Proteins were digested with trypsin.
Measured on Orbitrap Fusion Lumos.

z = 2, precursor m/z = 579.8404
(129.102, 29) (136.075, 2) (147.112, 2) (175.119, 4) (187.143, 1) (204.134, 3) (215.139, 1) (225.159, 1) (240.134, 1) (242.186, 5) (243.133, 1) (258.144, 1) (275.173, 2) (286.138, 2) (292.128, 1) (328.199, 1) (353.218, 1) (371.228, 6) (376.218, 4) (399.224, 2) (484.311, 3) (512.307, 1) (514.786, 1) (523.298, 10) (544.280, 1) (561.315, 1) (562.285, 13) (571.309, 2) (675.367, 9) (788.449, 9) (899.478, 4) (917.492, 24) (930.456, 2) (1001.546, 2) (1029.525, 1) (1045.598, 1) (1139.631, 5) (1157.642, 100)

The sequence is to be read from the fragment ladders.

Neutral precursor mass: 1157.666 Da, from m/z 579.8404 at charge 2+.

The y-ion series, read from the C-terminus, with a start of 19.018 (water plus a proton):
y1 147.112: +128.094 = K
y2 204.134: +57.022 = G
y3 275.173: +71.039 = A
y4 376.218: +101.045 = T
y? 562.285: +186.067 = tentatively W, or A + D, or E + G, order unknown
y? 675.367: +113.082 = L/I
y? 788.449: +113.082 = L/I
y? 917.492: +129.043 = E
End of the y ladder to MH+: 241.18 = tentatively K + L/I, order unknown

We read the b series from the N-terminus, starting from a proton (1.007):
b2 242.186: +241.179 = tentatively K + L/I, order unknown
b3 371.228: +129.042 = E
b4 484.311: +113.083 = L/I

That gives (241.179 Da)ELL(186.067 Da)TAGK; these steps do not settle the rest. Any L could be I.

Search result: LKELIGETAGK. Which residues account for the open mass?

LK accounts for the 241.179 gap (calc. 241.179).
GE accounts for the 186.067 gap (calc. 186.064).
Whole peptide: calculated 1157.666 Da, measured 1157.666.

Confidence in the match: secure, 99%
Explained peaks: 129.102 y1-18, 147.112 y1, 204.134 y2, 225.159 b2-17, 242.186 b2, 258.144 y3-17, 275.173 y3, 353.218 b3-18, 371.228 b3, 376.218 y4, 484.311 b4, 514.786 y10-17^2+, 523.298 y10^2+, 562.285 y6, 675.367 y7, 788.449 y8, 899.478 y9-18, 917.492 y9